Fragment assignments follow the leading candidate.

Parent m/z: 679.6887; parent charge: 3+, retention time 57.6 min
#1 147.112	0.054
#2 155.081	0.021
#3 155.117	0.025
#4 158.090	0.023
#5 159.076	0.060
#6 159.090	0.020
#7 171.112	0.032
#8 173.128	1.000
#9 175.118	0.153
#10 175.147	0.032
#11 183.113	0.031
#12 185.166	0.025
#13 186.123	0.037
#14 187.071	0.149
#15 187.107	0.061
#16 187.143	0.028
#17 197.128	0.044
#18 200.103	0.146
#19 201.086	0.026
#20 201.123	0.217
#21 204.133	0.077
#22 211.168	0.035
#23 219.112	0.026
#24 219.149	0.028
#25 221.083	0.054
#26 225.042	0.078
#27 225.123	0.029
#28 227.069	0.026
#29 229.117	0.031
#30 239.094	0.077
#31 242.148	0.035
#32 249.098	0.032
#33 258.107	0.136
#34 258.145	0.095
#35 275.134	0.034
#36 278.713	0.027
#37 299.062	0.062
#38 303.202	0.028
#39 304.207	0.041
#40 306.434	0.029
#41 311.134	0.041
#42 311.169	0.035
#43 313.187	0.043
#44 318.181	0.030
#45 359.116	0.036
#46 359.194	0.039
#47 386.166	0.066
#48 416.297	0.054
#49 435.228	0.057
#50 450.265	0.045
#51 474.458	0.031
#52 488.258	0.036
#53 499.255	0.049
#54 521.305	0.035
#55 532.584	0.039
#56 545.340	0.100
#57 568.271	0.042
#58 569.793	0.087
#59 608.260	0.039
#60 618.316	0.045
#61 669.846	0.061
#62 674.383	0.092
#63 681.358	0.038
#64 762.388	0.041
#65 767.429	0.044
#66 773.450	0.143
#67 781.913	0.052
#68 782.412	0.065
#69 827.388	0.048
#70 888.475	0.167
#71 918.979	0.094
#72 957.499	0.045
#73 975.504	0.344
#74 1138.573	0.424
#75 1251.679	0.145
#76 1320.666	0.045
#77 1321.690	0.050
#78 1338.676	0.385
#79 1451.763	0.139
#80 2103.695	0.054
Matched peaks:
ion	m/z
a2	173.128
y9	1138.573
y11	1338.676
y8	975.504
b2	201.123
y7	888.475
y1	175.118
internal GE	187.071
internal AQ	200.103
y6	773.450
y12	1451.763
internal GEA	258.107
y4	545.340
b3	258.145
y16^2	918.979
y5	674.383
y9^2	569.793
internal GEAQ	386.166
y13-NH3^2 isotope	782.412
y11^2	669.846
internal GE-CO	159.076
y3	416.297
y13-NH3^2	781.913
y8-H2O	957.499
y11-H2O	1320.666
internal AQL	313.187
b6-H2O	568.271
b7-H2O	681.358
y8^2	488.258
internal QL	242.148
internal LG	171.112
internal VE	229.117
b2-H2O	183.113
internal EA	201.086
y1-NH3	158.090
Best match: SLGEAQLSLYSDVEELKR
ID confidence: almost certain, 99%
PTMs: none
Monoisotopic mass: 2036.0426 Da
Precursor error: +0.8 ppm
Precursor neutral mass: 2036.044 Da
Residues the ladder does not order: S1-L2, E4-Q6, S8-L9, L16-K17

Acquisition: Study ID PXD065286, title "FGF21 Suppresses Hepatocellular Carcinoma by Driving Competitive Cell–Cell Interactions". Sampled organism(s): Canis lupus familiaris. Conditions of this sample: strain: MDCK; material: cells; genotype: FLAG-tagged ASK1 stable expression with tetracycline-inducible Scrib shRNA; extract: biotin switch, anti-FLAG immunoprecipitation of ASK1, trypsin digest. Protease used: trypsin. Which instrument? Q Exactive.